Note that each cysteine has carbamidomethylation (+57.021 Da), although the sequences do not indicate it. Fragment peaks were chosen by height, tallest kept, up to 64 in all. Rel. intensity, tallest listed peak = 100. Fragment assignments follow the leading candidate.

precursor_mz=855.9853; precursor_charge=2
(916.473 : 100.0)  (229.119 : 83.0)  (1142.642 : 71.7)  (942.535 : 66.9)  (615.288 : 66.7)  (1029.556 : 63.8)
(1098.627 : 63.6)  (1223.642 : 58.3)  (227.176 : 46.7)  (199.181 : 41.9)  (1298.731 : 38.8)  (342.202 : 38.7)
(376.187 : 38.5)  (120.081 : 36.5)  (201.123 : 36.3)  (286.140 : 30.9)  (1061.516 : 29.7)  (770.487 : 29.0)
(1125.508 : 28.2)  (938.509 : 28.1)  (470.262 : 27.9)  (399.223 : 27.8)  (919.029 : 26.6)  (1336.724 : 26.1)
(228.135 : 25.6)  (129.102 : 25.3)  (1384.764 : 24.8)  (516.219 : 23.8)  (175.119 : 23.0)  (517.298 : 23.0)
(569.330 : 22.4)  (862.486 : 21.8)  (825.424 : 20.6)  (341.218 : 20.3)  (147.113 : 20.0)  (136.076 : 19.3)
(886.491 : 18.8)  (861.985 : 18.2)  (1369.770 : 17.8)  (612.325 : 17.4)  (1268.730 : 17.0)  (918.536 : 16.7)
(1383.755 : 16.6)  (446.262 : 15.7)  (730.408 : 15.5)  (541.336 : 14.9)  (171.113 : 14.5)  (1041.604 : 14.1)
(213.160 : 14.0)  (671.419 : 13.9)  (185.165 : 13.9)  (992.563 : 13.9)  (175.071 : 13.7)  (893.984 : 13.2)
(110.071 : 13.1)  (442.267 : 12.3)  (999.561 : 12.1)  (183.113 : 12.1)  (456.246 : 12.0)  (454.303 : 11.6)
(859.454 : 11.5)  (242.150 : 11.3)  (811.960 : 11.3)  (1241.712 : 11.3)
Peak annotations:
147.113	y1 +K
446.262	y4 +DLA
517.298	y5 +A
730.408	y7 +NV
859.454	y8 +E
916.473	y9 +G
1029.556	y10 +L
1142.642	y11 +L
1241.712	y12 +V
1298.731	y13 +G
1369.770	y14 +A
229.119	b2 +VE
342.202	b3 +L
470.262	b5 +AG
569.330	b6 +V
129.102	y1-H2O
201.123	a2
442.267	a5
541.336	a6
228.135	int. AGV
242.150	int. LAG
286.140	int. VAD
341.218	int. LAGV
399.223	int. VADL
Suggested sequence: VELAGVLLGENVADLAK
ID confidence: very high
Mods: none
Mass error: -0.2 ppm
Cleavages seen: 12 of 16

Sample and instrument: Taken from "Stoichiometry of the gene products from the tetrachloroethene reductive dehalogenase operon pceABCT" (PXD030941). Source organism: Dehalobacter restrictus. The digest was prepared with trypsin. Fragmentation was carried out by HCD, with Orbitrap Exploris 480 as the instrument.